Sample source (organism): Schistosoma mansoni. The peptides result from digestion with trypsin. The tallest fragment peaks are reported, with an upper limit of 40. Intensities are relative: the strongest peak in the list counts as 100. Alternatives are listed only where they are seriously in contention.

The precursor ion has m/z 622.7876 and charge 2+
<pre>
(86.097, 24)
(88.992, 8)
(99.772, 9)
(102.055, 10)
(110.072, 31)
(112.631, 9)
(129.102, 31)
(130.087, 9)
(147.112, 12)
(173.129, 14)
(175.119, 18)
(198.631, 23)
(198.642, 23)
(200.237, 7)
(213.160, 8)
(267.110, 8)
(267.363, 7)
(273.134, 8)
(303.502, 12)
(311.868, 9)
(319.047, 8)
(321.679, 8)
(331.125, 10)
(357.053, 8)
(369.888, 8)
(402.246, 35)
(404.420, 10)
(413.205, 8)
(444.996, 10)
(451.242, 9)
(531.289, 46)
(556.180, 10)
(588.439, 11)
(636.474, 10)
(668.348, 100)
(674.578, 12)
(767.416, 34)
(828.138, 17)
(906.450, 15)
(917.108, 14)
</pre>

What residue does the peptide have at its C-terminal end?
Arginine, R.

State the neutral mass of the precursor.
1243.561 Da, the result of (m/z minus 1.00728) times 2.

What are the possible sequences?
* ENSM(ox)VHELNR 0.99

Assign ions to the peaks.
Imm-L/I 86.097 | a1+ 102.055 | Imm-H 110.072 | y1+ 175.119 | HE internal 267.110 | b3+ 331.125 | y3+ 402.246 | y4+ 531.289 | y5+ 668.348 | y6+ 767.416